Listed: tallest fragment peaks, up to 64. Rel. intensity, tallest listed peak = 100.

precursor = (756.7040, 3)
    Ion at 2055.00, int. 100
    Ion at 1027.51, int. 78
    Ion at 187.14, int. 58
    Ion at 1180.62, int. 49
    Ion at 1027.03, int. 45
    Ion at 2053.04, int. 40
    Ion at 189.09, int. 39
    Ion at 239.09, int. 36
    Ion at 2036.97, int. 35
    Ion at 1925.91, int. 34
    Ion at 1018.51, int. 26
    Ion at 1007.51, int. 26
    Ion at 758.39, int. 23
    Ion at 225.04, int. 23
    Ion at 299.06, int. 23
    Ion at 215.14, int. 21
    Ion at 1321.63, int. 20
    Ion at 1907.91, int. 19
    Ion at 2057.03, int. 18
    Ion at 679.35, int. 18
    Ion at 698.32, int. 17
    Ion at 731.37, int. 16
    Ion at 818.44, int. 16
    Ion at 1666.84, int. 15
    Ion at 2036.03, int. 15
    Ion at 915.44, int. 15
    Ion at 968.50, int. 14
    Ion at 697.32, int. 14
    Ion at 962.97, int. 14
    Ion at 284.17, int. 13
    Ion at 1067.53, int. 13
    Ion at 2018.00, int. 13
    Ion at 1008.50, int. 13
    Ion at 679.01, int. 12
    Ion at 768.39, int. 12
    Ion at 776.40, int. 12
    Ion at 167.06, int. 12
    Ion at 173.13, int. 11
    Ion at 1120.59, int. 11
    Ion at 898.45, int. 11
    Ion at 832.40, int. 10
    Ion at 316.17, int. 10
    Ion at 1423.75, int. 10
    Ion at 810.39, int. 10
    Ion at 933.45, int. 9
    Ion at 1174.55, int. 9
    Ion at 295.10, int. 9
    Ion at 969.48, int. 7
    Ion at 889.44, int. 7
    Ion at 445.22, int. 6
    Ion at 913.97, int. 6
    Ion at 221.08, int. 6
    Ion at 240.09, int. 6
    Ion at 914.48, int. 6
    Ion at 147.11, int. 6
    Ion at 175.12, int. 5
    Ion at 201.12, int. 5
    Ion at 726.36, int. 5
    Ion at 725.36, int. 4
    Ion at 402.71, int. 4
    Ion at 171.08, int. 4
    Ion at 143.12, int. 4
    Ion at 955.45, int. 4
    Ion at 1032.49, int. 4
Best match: TLEEEDQSIVRPLETEN(+0.98)HK
Match confidence: 0.35
Next best: another sequence or form - 0.65
Fragment annotation: 187.14 (a2), 215.14 (b2), 1907.91 (y16-17), 1666.84 (y14), 962.97 (y16(2+)), 284.17 (y2), 776.40 (y13(2+)), 898.45 (y15(2+)), 1423.75 (y12), 889.44 (y15-18(2+)), 147.11 (y1)

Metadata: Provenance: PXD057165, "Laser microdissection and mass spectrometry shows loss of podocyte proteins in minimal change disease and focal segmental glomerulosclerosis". The analysed material came from Homo sapiens. Experimental condition: material: kidney glomeruli (laser-microdissected, FFPE biopsy); clinical group: membranous nephropathy. For digestion, trypsin was used. Recorded on Q Exactive.